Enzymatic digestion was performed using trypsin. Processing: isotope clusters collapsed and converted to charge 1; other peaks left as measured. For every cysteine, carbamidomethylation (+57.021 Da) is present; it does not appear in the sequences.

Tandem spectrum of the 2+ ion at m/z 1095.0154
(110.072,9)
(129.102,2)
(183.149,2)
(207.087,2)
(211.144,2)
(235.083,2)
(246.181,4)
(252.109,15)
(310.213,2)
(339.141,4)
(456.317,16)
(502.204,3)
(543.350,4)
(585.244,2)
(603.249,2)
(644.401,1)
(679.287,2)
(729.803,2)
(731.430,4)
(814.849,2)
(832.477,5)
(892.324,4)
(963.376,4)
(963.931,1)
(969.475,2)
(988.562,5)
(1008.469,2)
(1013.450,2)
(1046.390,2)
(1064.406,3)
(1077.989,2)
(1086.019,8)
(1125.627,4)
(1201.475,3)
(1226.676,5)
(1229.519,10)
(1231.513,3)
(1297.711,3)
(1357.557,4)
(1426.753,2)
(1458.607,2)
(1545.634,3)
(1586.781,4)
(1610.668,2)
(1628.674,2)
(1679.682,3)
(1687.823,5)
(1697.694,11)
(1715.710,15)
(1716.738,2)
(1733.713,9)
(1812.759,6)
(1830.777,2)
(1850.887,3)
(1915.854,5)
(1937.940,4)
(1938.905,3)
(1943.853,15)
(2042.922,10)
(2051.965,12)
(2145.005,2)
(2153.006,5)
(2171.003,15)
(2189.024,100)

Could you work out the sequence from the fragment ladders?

A neutral mass of 2188.016 Da follows from the precursor at m/z 1095.0154 with charge 2+.

The y series is read from the C-terminus and starts from water plus a proton (19.018):
y2 246.181: +227.163 = perhaps K + V (order unknown)
y4 456.317: +210.136 = perhaps L/I + P (order unknown)
y5 543.350: +87.033 = S
y6 644.401: +101.051 = T
y7 731.430: +87.029 = S
y8 832.477: +101.047 = T
y 988.562: +156.085 = perhaps R, or G + V (order unknown)
y 1125.627: +137.065 = H
y 1226.676: +101.049 = T
y 1297.711: +71.035 = A
y 1426.753: +129.042 = E
y 1586.781: +160.028 = C(+57.02)
y 1687.823: +101.042 = T
y 1850.887: +163.064 = Y
y 2051.965: +201.078 = perhaps N + S (order unknown)
From the final y ion to the whole peptide (MH+): 137.06 = H

From a start of one proton (1.007), the b ions read from the N-terminal end:
b2 252.109: +251.102 = perhaps H + N (order unknown)
b3 339.141: +87.032 = S
b4 502.204: +163.063 = Y
b5 603.249: +101.045 = T
b7 892.324: +289.075 = perhaps C(+57.02) + E (order unknown)
b9 1064.406: +172.082 = perhaps A + T (order unknown)
b10 1201.475: +137.069 = H
b 1357.557: +156.082 = perhaps R, or G + V (order unknown)
b 1458.607: +101.050 = T
b 1545.634: +87.027 = S
b 1733.713: +188.079 = perhaps G + M, or S + T (order unknown)
b 1830.777: +97.064 = P
b 1943.853: +113.076 = L/I
b 2042.922: +99.069 = V
Between the last b ion and the whole peptide (MH+ - H2O): 128.09 = K

b 252.109 plus y 2051.965 differs from the neutral mass plus two protons by 114.04 = N

These steps get as far as HNSYTCEATH<156.082>TSTSPLVK, leaving the gaps open. L is written for L/I.

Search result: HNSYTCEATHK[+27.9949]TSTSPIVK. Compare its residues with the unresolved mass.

156.082 Da is K[+27.9949], whose residues add up to 156.090.
Peptide mass: 2188.022 Da (calculated).

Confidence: fairly confident
Assignments: imm H at 110.072; y1-H2O at 129.102; internal-PI-CO at 183.149; internal-PI at 211.144; b2-NH3 at 235.083; y2 at 246.181; b2 at 252.109; internal-PIV at 310.213; b3 at 339.141; y4 at 456.317; b4 at 502.204; y5 at 543.350; b5-H2O at 585.244; b5 at 603.249; y6 at 644.401; b11++ at 679.287; b12++ at 729.803; y7 at 731.430; b14-H2O++ at 814.849; y8 at 832.477; b7 at 892.324; y17++ at 969.475; y9 at 988.562; b18-NH3++ at 1013.450; b9-H2O at 1046.390; b9 at 1064.406; precursor-H2O++ at 1086.019; y10 at 1125.627; b10 at 1201.475; y11 at 1226.676; y12 at 1297.711; b11 at 1357.557; y13 at 1426.753; b12 at 1458.607; b13 at 1545.634; y14 at 1586.781; b14-H2O at 1628.674; y15 at 1687.823; b15-H2O at 1715.710; b15 at 1733.713; b16-H2O at 1812.759; b16 at 1830.777; y16 at 1850.887; a17 at 1915.854; y17 at 1937.940; b17 at 1943.853; b18 at 2042.922; y18 at 2051.965; precursor at 2189.024